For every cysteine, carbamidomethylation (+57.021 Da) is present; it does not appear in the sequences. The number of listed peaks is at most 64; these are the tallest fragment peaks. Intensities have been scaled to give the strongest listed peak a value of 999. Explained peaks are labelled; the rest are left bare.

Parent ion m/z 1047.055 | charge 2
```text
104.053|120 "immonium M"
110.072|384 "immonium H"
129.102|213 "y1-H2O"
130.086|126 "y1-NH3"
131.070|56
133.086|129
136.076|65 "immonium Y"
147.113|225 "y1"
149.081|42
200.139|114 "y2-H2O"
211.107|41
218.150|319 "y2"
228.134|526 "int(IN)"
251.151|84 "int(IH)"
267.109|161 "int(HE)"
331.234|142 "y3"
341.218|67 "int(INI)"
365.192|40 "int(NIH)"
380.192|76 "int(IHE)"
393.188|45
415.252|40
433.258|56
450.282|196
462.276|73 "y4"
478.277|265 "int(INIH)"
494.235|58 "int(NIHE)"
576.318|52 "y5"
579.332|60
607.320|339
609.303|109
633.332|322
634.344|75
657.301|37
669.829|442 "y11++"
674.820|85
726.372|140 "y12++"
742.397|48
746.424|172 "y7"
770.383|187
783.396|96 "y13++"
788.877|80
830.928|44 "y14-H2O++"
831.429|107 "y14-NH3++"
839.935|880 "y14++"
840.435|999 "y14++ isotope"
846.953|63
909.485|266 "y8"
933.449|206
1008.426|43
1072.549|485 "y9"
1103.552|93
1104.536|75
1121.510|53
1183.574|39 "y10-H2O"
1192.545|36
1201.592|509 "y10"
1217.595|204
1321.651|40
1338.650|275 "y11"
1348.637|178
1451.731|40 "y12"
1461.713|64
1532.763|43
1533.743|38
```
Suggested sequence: TGQKINIHEYYLGNMLAK (0.90)
Modified residues: none
Chemical formula: C94H149N25O27S
Theoretical neutral mass: 2092.0775 Da
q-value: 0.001
Neutral mass: 2092.095 Da
Cleavage: one end was not made by the enzyme
Order not shown by the fragments: T1-K4, L12-G13

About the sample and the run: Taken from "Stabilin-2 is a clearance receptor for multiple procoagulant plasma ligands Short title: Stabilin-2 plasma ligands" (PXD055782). Derived from Homo sapiens. Sample conditions: material: cultured cells incubated with human plasma; treatment: human plasma and biotin (TurboID proximity labeling); extract: streptavidin pull-down of biotinylated proteins. The peptides come from proteins digested with trypsin. Measured on Q Exactive (HCD).